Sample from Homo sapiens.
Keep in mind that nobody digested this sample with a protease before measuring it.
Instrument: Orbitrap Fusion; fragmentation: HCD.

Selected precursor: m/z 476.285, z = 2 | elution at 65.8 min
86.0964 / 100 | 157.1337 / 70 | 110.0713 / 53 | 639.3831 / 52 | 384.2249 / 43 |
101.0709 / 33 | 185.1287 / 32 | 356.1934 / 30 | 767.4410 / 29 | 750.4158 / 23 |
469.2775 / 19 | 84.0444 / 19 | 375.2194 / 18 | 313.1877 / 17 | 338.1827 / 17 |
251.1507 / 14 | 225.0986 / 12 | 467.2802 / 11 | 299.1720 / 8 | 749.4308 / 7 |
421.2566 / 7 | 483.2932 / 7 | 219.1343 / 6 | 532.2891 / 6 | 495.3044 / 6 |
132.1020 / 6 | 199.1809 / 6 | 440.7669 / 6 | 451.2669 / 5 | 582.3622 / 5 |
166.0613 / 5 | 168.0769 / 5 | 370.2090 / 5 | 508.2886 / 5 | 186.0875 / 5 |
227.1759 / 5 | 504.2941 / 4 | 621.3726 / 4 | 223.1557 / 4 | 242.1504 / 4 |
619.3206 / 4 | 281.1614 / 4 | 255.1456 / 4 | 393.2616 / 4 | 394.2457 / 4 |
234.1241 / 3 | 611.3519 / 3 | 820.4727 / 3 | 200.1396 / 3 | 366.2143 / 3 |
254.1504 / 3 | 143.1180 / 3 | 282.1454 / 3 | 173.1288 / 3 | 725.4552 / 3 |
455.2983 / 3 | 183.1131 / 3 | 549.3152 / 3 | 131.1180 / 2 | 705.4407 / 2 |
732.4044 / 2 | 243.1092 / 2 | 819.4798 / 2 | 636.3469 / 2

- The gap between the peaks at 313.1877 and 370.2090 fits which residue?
  The two peaks differ by 57.0213; this matches glycine (G), residue mass 57.0215.

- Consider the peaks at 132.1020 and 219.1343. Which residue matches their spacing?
  Gap of 87.0323 observed, consistent with residue mass 87.0320 for serine (S).

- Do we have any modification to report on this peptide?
  No reportable modification.

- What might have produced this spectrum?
  1. ALQGIIHSI (confidence 0.99)

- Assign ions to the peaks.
  * 132.1020 = y1 +I
* 219.1343 = y2 +S
* 356.1934 = y3 +H
* 469.2775 = y4 +I
* 582.3622 = y5 +I
* 639.3831 = y6 +G
* 767.4410 = y7 +Q
* 384.2249 = y7++
* 440.7669 = y8++ +L
* 185.1287 = b2 +AL
* 313.1877 = b3 +Q
* 370.2090 = b4 +G
* 483.2932 = b5 +I
* 820.4727 = b8 +IHS
* 338.1827 = y3-H2O
* 451.2669 = y4-H2O
* 621.3726 = y6-H2O
* 749.4308 = y7-H2O
* 750.4158 = y7-NH3
* 375.2194 = y7-H2O++
* 157.1337 = a2
* 455.2983 = a5
* 467.2802 = parent-H2O++
* 186.0875 = internal-QG
* 199.1809 = internal-II-CO
* 223.1557 = internal-IH-CO
* 225.0986 = internal-HS
* 227.1759 = internal-II
* 242.1504 = internal-LQ
* 251.1507 = internal-IH
* 299.1720 = internal-LQG
* 421.2566 = internal-GIIH
* 84.0444 = imm. Q-NH3
* 86.0964 = imm. L/I
* 101.0709 = imm. Q
* 110.0713 = imm. H

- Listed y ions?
  y1, y2, y3, y4, y5, y6, y7 and y8.